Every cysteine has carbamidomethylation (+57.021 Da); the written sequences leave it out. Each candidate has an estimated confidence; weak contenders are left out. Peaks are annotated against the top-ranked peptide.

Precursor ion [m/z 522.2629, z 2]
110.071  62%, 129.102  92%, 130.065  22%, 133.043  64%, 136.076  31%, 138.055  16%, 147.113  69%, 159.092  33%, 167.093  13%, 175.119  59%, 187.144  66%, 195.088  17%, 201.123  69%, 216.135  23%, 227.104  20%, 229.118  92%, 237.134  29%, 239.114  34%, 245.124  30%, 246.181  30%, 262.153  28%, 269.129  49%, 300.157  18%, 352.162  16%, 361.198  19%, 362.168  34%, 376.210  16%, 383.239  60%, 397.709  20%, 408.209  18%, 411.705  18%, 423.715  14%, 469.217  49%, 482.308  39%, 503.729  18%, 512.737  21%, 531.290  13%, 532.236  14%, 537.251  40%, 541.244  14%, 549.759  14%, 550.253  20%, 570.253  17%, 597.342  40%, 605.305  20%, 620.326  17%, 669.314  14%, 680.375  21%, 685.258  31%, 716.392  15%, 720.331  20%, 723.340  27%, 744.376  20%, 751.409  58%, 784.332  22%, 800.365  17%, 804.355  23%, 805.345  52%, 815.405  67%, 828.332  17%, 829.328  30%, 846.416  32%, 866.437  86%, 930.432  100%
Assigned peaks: 930.432 y_8, 129.102 y_1-H2O, 229.118 b_2, 866.437 y_8-CH4SO, 147.113 y_1, 201.123 a_2, 815.405 y_7, 110.071 imm H, 383.239 y_3, 751.409 y_7-CH4SO, 597.342 y_5, 482.308 y_4, 246.181 y_2, 680.375 y_6-CH4SO, 744.376 y_6, 408.209 y_7++, 300.157 b_3, 352.162 DVH internal, 376.210 y_7-CH4SO++
Potential peptides: {"IDAM(+15.99)DVHVK": 0.99}
Modified residues: oxidation on M4
Elemental formula: C44H74N12O15S
Backbone bonds with an ion: 8 of 8
Protein's organism: Homo sapiens
Residues whose order the peaks leave open: none

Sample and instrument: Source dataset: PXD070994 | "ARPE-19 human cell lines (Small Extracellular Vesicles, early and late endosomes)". In terms of species, the sample is from Homo sapiens. Experimental condition: strain: ARPE-19; material: late endosomes; genotype: wild type. Enzyme: trypsin. The mass spectrometer used for acquisition was Q Exactive HF.